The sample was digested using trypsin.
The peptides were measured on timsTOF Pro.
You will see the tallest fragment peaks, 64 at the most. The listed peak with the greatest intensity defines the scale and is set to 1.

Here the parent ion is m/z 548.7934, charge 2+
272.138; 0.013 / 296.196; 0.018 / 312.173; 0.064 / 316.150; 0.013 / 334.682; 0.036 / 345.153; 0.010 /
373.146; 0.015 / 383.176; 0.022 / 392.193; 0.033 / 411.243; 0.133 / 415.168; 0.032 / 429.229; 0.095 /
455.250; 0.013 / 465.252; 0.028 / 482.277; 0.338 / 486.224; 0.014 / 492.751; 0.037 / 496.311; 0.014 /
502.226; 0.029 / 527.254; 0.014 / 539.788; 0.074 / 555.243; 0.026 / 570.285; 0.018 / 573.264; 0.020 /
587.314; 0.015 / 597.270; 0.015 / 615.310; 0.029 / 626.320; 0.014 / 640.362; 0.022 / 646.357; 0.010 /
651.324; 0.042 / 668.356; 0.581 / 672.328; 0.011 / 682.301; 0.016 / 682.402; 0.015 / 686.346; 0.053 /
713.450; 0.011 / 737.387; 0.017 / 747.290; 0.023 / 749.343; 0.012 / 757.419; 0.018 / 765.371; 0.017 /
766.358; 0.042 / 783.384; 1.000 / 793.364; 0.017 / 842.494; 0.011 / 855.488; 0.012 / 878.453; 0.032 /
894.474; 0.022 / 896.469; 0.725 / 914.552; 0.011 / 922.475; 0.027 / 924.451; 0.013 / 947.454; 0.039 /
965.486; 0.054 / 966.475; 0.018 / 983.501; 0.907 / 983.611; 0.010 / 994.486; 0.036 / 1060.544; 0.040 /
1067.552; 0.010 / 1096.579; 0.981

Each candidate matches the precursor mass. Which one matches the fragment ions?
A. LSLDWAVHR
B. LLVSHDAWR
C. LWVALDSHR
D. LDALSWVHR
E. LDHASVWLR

Option A, LSLDWAVHR.

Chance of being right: 0.99
Interpreted peaks:
ion	m/z
y2 +HR	312.173
y3 +V	411.243
y4 +A	482.277
y5 +W	668.356
y5++	334.682
y6 +D	783.384
y6++	392.193
y7 +L	896.469
y8 +S	983.501
b4	429.229
b5 +W	615.310
b6 +A	686.346
b8 +VH	922.475
y4-NH3	465.252
y5-NH3	651.324
y6-H2O	765.371
y6-NH3	766.358
y7-H2O	878.453
y8-H2O	965.486
y8-NH3	966.475
b3-H2O	296.196
a5	587.314
a8	894.474
precursor-H2O++	539.788
precursor	1096.579
internal SLD	316.150
internal DWA	373.146
internal SLDW	502.226